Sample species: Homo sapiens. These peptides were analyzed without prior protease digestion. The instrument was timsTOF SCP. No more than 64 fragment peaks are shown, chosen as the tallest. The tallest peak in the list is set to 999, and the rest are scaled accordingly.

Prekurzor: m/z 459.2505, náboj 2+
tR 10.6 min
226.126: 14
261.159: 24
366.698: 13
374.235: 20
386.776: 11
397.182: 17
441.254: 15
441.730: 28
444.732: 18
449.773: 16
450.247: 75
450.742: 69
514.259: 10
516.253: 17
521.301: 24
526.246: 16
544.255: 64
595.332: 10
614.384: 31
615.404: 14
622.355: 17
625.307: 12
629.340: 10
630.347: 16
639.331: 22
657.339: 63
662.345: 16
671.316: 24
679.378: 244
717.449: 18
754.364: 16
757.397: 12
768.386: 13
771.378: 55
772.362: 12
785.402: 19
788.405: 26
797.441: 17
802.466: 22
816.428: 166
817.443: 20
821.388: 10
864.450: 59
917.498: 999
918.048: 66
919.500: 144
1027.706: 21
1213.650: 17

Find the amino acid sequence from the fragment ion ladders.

The precursor ion at m/z 459.2505 carries charge 2+, so its neutral mass is 916.486 Da.

y series from the C-terminal end, starting value H2O + H+ (19.018):
y2 261.159: +242.141 = tentatively E + L/I, or K + N, order unknown
y3 374.235: +113.076 = L/I
y4 521.301: +147.066 = F
y5 622.355: +101.054 = T
y6 679.378: +57.023 = G
y7 816.428: +137.050 = H
MH+ - last y ion: 101.07 = T

b series (read from the N-terminus; start 1.007, a proton):
b? 397.182: +396.175 = residues not identified by this step
b? 544.255: +147.073 = F
b? 657.339: +113.084 = L/I
b? 771.378: +114.039 = N
(MH+ - H2O) less the final b ion: 128.11 = K

Calculated mass 916.477 Da; matched peptide THGTFLNK. The mass differences alone cannot distinguish L from I.

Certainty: confident, 99%
Ion assignments: y2+ 261.159; y3+ 374.235; b4+ 397.182; prec-H2O++ 450.247; prec-NH3++ 450.742; a5+ 516.253; y4+ 521.301; b5-H2O+ 526.246; b5+ 544.255; y5+ 622.355; a6+ 629.340; b6-H2O+ 639.331; b6+ 657.339; y6-NH3+ 662.345; y6+ 679.378; b7-NH3+ 754.364; b7+ 771.378; y7+ 816.428; y7+ isotope 817.443